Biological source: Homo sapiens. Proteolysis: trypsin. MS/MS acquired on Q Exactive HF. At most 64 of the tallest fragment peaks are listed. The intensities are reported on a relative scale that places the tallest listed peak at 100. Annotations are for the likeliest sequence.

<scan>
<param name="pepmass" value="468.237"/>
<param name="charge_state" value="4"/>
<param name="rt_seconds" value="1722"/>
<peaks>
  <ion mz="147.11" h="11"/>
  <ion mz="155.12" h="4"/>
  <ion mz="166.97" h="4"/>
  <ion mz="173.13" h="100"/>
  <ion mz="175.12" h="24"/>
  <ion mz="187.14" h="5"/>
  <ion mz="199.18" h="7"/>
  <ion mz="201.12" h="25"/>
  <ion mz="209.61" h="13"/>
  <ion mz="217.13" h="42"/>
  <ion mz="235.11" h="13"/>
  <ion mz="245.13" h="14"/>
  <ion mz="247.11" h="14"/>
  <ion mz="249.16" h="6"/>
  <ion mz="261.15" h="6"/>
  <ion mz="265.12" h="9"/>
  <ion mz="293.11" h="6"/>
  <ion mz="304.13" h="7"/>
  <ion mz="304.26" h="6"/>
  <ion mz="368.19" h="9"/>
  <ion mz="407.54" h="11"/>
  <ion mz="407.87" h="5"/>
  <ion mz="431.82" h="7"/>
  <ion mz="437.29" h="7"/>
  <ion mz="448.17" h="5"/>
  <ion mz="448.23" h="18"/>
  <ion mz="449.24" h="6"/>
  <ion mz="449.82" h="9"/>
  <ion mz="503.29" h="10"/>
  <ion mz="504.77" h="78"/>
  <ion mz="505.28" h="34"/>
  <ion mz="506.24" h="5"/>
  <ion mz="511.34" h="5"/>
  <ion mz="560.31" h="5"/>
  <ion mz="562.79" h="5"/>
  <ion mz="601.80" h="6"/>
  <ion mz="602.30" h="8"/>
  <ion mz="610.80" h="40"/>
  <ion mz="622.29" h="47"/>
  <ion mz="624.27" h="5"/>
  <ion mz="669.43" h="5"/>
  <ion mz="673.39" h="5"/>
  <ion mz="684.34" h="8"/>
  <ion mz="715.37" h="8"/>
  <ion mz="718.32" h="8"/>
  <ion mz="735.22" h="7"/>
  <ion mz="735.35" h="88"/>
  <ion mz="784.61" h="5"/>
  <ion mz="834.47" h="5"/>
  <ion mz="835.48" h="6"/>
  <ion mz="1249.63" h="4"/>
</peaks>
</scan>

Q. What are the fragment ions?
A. {"y(1)": 175.12, "y(2)-NH3": 245.13, "a(2)": 265.12, "b(2)": 293.11, "y(10)+++": 407.54, "y(4)": 503.29, "y(8)++": 504.77, "int(PDHR)": 506.24, "y(10)-H2O++": 601.80, "y(10)-H2O++ 13C": 602.30, "y(10)++": 610.80, "y(11)++": 684.34, "y(6)": 715.37}

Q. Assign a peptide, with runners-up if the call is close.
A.
  EYIPFPDHRPDQISR 0.99

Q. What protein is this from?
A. Cilia- and flagella-associated protein 107 (CFAP107, Q8N1D5), residues 53 to 67.

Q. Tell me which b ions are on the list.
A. b2.

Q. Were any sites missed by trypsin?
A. Zero missed sites.

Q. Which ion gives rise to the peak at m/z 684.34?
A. It is y(11)++ at m/z 684.34: the last 11 residues (FPDHRPDQISR), charge 2+.